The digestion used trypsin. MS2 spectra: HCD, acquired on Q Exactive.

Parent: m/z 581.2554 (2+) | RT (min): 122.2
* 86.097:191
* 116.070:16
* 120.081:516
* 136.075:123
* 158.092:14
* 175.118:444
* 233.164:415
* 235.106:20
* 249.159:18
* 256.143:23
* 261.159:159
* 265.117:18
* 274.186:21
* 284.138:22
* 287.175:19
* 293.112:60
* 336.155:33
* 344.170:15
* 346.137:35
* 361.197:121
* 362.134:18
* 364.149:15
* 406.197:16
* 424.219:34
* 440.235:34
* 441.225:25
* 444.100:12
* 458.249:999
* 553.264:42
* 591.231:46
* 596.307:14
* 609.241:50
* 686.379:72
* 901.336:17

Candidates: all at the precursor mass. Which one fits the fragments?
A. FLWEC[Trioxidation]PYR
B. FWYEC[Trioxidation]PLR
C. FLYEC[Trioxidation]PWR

FLYEC[Trioxidation]PWR (C).

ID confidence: 0.90
Ions assigned: y1 175.118 | y2 361.197 | y3 458.249 | y4 609.241 | b2 261.159 | b3 424.219 | b4 553.264 | y1-NH3 158.092 | y2-NH3 344.170 | y3-H2O 440.235 | y3-NH3 441.225 | y4-H2O 591.231 | a2 233.164 | int(PW-CO) 256.143 | int(YE-CO) 265.117 | int(PW) 284.138 | int(YE) 293.112 | int(LYE) 406.197 | L/I immonium 86.097 | F immonium 120.081 | Y immonium 136.075